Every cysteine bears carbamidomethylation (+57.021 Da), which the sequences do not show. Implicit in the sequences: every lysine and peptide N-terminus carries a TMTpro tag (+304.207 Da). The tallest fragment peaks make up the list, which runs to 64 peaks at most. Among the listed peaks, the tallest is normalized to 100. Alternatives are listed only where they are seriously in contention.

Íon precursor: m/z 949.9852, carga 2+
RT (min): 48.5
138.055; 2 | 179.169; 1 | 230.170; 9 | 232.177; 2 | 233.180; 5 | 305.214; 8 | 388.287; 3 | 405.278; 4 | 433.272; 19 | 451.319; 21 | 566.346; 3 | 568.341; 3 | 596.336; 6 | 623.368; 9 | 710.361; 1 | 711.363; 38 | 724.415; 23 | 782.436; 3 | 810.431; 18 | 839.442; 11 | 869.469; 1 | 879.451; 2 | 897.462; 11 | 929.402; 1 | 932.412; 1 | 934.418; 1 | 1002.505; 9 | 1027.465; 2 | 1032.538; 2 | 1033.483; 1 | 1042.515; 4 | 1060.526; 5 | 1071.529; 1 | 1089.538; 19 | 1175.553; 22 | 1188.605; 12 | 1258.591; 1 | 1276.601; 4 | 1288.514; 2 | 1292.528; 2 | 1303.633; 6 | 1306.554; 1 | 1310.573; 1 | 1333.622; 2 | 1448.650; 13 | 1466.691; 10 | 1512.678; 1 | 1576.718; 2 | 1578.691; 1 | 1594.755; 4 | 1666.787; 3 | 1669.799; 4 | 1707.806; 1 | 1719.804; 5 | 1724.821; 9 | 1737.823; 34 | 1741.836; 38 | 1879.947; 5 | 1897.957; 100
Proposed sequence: QYDVSYDTGDK
Reliability: confident
Calculated mass: 1897.9555 Da
Precursor error: +0.2 ppm
Bond coverage: 10 of 10
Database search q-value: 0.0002
Matched peaks: 305.21 (intact tag), 405.28 (a_1), 433.27 (b_1), 451.32 (y_1), 566.35 (y_2), 568.34 (a_2), 596.34 (b_2), 623.37 (y_3), 711.36 (b_3), 724.42 (y_4), 782.44 (a_4), 810.43 (b_4), 839.44 (y_5), 869.47 (a_5), 879.45 (b_5-H2O), 897.46 (b_5), 1002.51 (y_6), 1032.54 (a_6), 1042.52 (b_6-H2O), 1060.53 (b_6), 1071.53 (y_7-H2O), 1089.54 (y_7), 1175.55 (b_7), 1188.61 (y_8), 1258.59 (b_8-H2O), 1276.60 (b_8), 1303.63 (y_9), 1333.62 (b_9), 1448.65 (b_10), 1466.69 (y_10)

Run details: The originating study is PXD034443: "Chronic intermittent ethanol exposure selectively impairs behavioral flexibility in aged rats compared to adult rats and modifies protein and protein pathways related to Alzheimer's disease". The sample material stems from Rattus norvegicus. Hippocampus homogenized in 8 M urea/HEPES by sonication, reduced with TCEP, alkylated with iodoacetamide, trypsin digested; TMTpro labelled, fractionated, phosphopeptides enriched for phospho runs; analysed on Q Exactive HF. Recorded for this sample: material: hippocampus; time: young adult (8 weeks old at start); tmt mix: ethanol gavage and water gavage rats; fraction: 17. Protein cleavage by trypsin. Spectra were acquired on Q Exactive HF.